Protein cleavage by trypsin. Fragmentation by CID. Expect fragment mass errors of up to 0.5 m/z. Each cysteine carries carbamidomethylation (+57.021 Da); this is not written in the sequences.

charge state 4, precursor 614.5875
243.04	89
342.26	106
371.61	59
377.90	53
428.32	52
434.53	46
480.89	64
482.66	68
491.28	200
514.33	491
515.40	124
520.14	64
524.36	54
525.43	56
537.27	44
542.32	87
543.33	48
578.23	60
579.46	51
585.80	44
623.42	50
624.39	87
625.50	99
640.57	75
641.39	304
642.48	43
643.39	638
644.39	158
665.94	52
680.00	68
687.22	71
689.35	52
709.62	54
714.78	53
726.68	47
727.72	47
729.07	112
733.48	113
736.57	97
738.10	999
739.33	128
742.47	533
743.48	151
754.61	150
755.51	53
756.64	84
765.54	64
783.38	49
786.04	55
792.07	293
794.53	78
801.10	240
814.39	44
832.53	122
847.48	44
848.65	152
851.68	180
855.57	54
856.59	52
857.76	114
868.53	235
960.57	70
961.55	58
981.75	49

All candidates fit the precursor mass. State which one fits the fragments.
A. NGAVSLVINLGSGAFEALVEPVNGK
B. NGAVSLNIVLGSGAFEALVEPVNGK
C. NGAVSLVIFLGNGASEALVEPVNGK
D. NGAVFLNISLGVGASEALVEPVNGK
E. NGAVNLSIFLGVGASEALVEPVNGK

A - NGAVSLVINLGSGAFEALVEPVNGK.

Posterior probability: 0.99
Ions assigned:
514.33 y5
643.39 y6
742.47 y7
855.57 y8
428.32 y8++
665.94 y13++
709.62 y14++
738.10 y15++
794.53 y16++
851.68 y17++
243.04 b3
342.26 b4
542.32 b6
641.39 b7
754.61 b8
868.53 b9
981.75 b10
765.54 b16++
801.10 b17++
857.76 b18++
729.07 y15-H2O++
524.36 b6-H2O
623.42 b7-H2O
624.39 b7-NH3
736.57 b8-H2O
756.64 b16-H2O++
792.07 b17-H2O++
848.65 b18-H2O++
515.40 y5 isotope
642.48 b7 isotope
644.39 y6 isotope
743.48 y7 isotope
755.51 b8 isotope